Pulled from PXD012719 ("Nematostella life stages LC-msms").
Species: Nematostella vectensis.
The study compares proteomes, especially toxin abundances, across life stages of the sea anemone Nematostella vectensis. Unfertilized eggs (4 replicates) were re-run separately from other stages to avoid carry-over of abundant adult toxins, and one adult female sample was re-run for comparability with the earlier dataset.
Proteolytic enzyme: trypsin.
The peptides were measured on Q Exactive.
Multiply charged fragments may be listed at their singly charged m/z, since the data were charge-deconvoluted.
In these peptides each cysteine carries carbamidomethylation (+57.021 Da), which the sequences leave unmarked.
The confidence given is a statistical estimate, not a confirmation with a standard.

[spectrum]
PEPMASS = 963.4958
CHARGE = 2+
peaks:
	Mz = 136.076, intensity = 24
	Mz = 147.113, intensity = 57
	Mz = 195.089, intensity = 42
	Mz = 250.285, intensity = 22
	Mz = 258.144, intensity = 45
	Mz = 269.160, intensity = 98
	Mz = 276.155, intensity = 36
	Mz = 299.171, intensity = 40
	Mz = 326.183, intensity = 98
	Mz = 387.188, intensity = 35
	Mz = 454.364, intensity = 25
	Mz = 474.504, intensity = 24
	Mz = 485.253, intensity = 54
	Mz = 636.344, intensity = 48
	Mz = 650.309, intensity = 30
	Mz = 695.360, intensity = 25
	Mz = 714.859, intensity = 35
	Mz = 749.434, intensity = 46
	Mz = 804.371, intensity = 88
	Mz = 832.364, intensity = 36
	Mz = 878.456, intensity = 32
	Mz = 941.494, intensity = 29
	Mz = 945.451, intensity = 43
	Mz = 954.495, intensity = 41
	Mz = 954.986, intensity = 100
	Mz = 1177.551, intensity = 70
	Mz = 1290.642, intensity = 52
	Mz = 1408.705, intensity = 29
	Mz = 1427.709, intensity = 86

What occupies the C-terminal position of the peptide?
Lysine [K].

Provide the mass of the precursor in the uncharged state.
M = (m/z − 1.00728) × 2 = 1924.977 Da.

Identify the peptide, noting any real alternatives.
IGQTVHIESNTVEIEEK - almost certain, 99%

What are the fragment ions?
y1 147.113, y2-H2O 258.144, y2 276.155, b3 299.171, y3-H2O 387.188, b6 636.344, b7 749.434, precursor-H2O^2+ 954.495, precursor-NH3^2+ 954.986, y10 1177.551, y11 1290.642, b13 1408.705, y12 1427.709

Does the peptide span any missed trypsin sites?
Missed cleavages: none.

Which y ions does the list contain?
y1, y2, y10, y11 and y12.

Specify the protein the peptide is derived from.
Septin (NEMVEDRAFT_v1g239234, A7RLX3), residues 75 to 91.

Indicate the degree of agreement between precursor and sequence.
The calculated m/z comes out at 963.4944, for an error of +1.5 ppm.